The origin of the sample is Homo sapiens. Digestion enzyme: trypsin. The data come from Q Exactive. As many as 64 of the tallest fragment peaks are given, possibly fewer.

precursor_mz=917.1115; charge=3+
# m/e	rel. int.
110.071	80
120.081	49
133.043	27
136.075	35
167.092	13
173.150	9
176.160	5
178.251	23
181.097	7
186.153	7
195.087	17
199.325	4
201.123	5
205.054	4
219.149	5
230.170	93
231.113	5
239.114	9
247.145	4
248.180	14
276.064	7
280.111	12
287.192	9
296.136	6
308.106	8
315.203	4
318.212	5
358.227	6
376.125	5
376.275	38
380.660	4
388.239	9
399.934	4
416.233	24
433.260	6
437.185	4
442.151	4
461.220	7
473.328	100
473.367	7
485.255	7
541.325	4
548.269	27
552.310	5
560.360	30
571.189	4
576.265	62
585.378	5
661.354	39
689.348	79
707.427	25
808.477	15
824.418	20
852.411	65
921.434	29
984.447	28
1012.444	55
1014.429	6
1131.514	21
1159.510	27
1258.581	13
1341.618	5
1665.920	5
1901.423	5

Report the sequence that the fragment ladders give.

The precursor's neutral mass is 2748.313 Da, given m/z 917.1115 and charge 3+.

y ions: C-terminus first, starting mass water plus a proton (19.018):
y1 376.275: +357.257 = K(+229.16)
y2 473.328: +97.053 = P
y3 560.360: +87.032 = S
y4 707.427: +147.067 = F
y5 808.477: +101.050 = T
Spacing between the final y ion and MH+: 1940.84 = unidentified residues

b series | from N-terminus | start H+ (1.007):
b1 287.192: +286.185 = G with the terminal +229.16
b2 416.233: +129.041 = E
b3 576.265: +160.032 = C(+57.02)
b4 689.348: +113.083 = L/I
b5 852.411: +163.063 = Y
b6 1012.444: +160.033 = C(+57.02)
b7 1159.510: +147.066 = F
b8 1258.581: +99.071 = V

Given the precursor mass, the b ion at 1258.581 and the y ion at 808.477 break bonds that are 683.27 apart: unidentified residues

These steps get as far as [TMT6plex]-GEC[Carbamidomethyl]LYC[Carbamidomethyl]FV[683.27]TFSPK[TMT6plex], leaving the gaps open. Read L as L or I.

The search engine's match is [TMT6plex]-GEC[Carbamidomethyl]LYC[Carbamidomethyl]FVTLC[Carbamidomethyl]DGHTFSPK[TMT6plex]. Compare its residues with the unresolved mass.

683.27: TLC[Carbamidomethyl]DGH, 683.270 by calculation
The whole peptide comes to 2748.312 Da, against 2748.313 measured.

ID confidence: near certain, 99%
Ion assignments:
| m/z | ion |
|---|---|
| 376.28 | y1 |
| 473.33 | y2 |
| 560.36 | y3 |
| 707.43 | y4 |
| 808.48 | y5 |
| 287.19 | b1 |
| 416.23 | b2 |
| 576.27 | b3 |
| 689.35 | b4 |
| 852.41 | b5 |
| 1012.44 | b6 |
| 1159.51 | b7 |
| 1258.58 | b8 |
| 1341.62 | b9-H2O |
| 388.24 | a2 |
| 548.27 | a3 |
| 661.35 | a4 |
| 824.42 | a5 |
| 984.45 | a6 |
| 1131.51 | a7 |
| 167.09 | internal GH-CO |
| 195.09 | internal GH |
| 201.12 | internal VT |
| 219.15 | internal FV-CO |
| 239.11 | internal HT |
| 247.15 | internal FV |
| 276.06 | internal C[Carbamidomethyl]D |
| 280.11 | internal C[Carbamidomethyl]F-CO |
| 296.14 | internal GHT |
| 308.11 | internal C[Carbamidomethyl]F |
| 437.19 | internal C[Carbamidomethyl]LY |
| 110.07 | H immonium |
| 120.08 | F immonium |
| 133.04 | C(cam) immonium |
| 136.08 | Y immonium |
| 230.17 | cleaved tag |